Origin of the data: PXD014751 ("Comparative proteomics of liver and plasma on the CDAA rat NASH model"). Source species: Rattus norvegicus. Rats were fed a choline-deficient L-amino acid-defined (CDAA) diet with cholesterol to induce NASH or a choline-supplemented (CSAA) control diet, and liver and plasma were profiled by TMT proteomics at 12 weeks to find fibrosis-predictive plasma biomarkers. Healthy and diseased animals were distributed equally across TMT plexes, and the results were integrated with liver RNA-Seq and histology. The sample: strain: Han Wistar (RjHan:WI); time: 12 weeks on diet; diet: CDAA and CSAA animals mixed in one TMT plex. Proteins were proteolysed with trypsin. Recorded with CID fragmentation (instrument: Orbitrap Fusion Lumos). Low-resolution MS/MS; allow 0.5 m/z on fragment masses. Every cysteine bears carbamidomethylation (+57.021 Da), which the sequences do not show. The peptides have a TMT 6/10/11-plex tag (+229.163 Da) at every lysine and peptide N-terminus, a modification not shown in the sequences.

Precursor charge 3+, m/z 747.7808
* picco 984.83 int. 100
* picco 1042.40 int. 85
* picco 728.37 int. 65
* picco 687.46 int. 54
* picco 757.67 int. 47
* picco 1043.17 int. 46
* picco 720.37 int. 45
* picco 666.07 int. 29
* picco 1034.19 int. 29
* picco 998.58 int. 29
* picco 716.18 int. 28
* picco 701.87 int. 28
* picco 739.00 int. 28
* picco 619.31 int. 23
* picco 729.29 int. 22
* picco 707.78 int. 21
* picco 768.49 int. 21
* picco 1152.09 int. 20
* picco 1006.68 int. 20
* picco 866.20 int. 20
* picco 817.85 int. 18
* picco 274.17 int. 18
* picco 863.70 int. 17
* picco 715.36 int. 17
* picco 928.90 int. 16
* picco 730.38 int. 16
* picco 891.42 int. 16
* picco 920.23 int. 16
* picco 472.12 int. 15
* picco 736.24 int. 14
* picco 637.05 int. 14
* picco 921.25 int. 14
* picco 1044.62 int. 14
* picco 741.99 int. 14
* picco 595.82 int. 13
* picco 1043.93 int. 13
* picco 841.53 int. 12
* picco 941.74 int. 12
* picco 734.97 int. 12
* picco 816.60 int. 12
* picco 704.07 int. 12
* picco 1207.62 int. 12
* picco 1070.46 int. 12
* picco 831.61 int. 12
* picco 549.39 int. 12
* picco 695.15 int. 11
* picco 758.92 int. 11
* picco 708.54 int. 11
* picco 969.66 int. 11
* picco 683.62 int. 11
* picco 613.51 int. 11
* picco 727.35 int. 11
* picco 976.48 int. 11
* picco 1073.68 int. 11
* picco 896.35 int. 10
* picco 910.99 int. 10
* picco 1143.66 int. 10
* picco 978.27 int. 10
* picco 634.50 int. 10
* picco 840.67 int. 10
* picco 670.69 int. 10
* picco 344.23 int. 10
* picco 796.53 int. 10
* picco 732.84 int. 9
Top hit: GVVQDLQQAISKLEVR, high
Formula: C93[13C]8H175N25[15N]2O29
Precursor mass error: -2.3 ppm
Intensity explained: 30%
Bond coverage: 11 of 15
Fragment assignments: b14(2+) at 984.83 | b5 at 728.37 | y11(2+) at 757.67 | b15(2+) at 1034.19 | b5 isotope at 729.29 | y2 at 274.17 | b12(2+) at 863.70 | y14(2+) at 928.90 | y9(2+) at 637.05 | prec-H2O(3+) at 741.99 | b6 at 841.53 | b8(2+) at 549.39 | b4 at 613.51 | y7 at 1073.68 | y15(2+) at 978.27